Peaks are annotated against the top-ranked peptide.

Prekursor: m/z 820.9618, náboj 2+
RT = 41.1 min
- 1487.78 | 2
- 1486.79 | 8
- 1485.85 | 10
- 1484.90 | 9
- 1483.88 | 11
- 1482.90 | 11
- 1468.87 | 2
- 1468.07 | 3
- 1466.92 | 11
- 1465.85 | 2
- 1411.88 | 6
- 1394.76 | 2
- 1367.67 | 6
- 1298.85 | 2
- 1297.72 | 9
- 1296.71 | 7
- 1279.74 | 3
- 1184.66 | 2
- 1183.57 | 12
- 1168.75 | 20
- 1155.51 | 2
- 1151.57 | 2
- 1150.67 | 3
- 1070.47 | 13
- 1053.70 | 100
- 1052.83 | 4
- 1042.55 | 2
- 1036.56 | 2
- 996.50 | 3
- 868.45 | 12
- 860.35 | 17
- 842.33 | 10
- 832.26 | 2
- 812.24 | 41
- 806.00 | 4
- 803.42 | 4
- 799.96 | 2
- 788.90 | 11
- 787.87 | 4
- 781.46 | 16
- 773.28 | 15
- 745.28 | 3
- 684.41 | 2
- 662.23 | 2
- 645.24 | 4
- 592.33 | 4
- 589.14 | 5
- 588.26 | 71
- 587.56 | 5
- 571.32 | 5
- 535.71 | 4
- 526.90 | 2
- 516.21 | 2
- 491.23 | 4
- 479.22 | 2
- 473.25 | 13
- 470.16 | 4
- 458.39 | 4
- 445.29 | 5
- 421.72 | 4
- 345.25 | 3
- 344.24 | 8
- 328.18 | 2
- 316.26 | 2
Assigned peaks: {"345.25": "y3", "458.39": "y4", "684.41": "y6", "781.46": "y7", "868.45": "y8", "996.50": "y9", "1053.70": "y10", "1168.75": "y11", "1297.72": "y12", "344.24": "b1", "473.25": "b2", "588.26": "b3", "645.24": "b4", "773.28": "b5", "860.35": "b6", "1070.47": "b8", "1183.57": "b9", "1296.71": "b10", "1367.67": "b11", "1466.92": "b12", "328.18": "y3-NH3", "1036.56": "y10-NH3", "1150.67": "y11-H2O", "842.33": "b6-H2O", "316.26": "a1", "445.29": "a2", "745.28": "a5", "812.24": "prec-H2O²⁺", "589.14": "b3 M+1", "1184.66": "b9 M+1", "1298.85": "y12 M+1", "1468.07": "b12 M+1"}
Candidates, best first:
1. (tmt)-NEDGQSPLLLAVR (99%)
Mods: a TMT 6/10/11-plex tag on the N-terminus; Monoisotopic mass: 1639.9096 Da; Protein match: 60 kDa lysophospholipase (Aspg, A0JNU3); Taxon: Mus musculus; Measured neutral mass: 1639.909 Da

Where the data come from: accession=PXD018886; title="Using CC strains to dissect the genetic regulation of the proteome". Sample: Mus musculus. Liver proteomes from male and female mice of 58 Collaborative Cross inbred strains were profiled to study genetic and sex regulation of protein abundance and map protein QTLs. Samples were multiplexed in twelve TMT11plex sets with a pooled reference channel, each fractionated before LC-MS/MS. Recorded for this sample: material: liver; strain: Collaborative Cross inbred strains (mixed); mixed: 10 Collaborative Cross mice of both sexes plus pooled reference channel. For digestion, trypsin was used. Spectra from Orbitrap Fusion Lumos, fragmentation method CID. Fragment tolerance: 0.5 m/z.